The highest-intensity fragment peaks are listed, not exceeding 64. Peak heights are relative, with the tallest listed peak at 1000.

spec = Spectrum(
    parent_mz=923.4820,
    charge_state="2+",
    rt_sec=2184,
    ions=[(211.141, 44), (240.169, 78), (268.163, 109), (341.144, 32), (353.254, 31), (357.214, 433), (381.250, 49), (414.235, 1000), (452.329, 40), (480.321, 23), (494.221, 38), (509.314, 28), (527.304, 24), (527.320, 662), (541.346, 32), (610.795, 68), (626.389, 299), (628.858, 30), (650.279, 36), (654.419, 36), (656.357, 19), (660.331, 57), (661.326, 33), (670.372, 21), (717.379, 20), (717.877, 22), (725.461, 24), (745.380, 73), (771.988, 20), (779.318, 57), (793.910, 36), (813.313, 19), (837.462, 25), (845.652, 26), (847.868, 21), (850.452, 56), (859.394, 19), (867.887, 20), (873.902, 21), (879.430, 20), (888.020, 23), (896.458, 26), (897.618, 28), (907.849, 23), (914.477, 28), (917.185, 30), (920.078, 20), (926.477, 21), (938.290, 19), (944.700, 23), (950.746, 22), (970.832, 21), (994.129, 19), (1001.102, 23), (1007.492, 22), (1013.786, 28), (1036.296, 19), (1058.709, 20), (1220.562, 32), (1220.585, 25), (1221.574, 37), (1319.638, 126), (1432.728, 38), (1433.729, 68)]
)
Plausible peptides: {"DVGSYQEKVDVVLGPIQ": "99%"}
PTMs: none
Calculated mass: 1844.9520 Da
Precursor error: -1.4 ppm
Source protein: Scavenger receptor cysteine-rich domain-containing protein DMBT1 (Dmbt1, Q60997)
Position in protein: 2003-2019
Observed mass: 1844.949 Da
Identified fragments: 357.214 = y3, 414.235 = y4, 527.320 = y5, 626.389 = y6, 725.461 = y7, 650.279 = b6, 779.318 = b7, 1220.585 = b11, 610.795 = b11 2+, 1319.638 = b12, 660.331 = b12 2+, 1432.728 = b13, 745.380 = b14 2+, 793.910 = b15 2+, 850.452 = b16 2+, 341.144 = b4-H2O, 914.477 = p-H2O 2+, 381.250 = internal LGPI

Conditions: Biological source: Mus musculus. The peptides under study were measured in the absence of a protease digestion step. Instrument for these spectra: timsTOF HT.